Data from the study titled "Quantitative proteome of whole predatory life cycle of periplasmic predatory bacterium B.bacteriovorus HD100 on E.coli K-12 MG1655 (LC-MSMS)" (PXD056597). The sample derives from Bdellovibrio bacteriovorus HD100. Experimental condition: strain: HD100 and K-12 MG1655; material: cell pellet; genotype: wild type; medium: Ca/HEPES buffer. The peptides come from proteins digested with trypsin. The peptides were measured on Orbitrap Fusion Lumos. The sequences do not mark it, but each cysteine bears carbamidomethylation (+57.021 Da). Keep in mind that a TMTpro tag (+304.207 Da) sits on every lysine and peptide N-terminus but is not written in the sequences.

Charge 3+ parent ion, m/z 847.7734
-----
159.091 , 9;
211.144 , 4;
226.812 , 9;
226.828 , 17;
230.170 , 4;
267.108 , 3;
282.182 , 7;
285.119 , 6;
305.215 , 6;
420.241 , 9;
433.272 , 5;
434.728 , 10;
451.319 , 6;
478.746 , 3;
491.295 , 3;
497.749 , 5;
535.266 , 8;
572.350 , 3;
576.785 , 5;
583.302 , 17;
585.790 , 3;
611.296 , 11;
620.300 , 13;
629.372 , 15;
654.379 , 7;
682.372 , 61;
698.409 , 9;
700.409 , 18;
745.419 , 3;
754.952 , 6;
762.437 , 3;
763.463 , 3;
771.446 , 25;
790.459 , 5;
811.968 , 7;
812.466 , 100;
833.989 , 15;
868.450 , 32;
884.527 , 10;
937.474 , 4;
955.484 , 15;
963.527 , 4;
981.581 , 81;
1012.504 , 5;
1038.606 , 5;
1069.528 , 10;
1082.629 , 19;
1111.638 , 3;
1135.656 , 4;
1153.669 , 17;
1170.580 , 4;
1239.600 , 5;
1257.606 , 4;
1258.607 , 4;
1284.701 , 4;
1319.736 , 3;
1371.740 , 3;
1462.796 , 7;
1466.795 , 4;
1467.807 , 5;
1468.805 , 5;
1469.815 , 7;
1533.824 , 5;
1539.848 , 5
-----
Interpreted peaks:
572.350	y6
629.372	y7 +G
700.409	y8 +A
771.446	y9 +A
884.527	y10 +L
981.581	y11 +P
491.295	y11(2+)
1082.629	y12 +T
1153.669	y13 +A
1284.701	y14 +M
1371.740	y15 +S
420.241	b1 +D
583.302	b2 +Y
682.372	b3 +V
868.450	b4 +W
955.484	b5 +S
1012.504	b6 +G
1069.528	b7 +G
1170.580	b8 +T
1257.606	b9 +S
1135.656	y13-18
937.474	b5-18
1239.600	b9-18
654.379	a3
211.144	internal PL
282.182	internal PLA
159.091	imm(W)
305.215	cleaved tag
1258.607	b9+i
Peptide candidates:
1) DYVWSGGTSMATPLAAGAAAIAR (confident)
Modified residues: only the fixed ones; Chemical formula: C106[13C]7H178N28[15N]2O34S; Calculated monoisotopic mass: 2540.3018 Da; Matched intensity: 56%; Protein match: Subtilisin-like serine protease (Bd2321, Q6MKR4); Protein's organism: Bdellovibrio bacteriovorus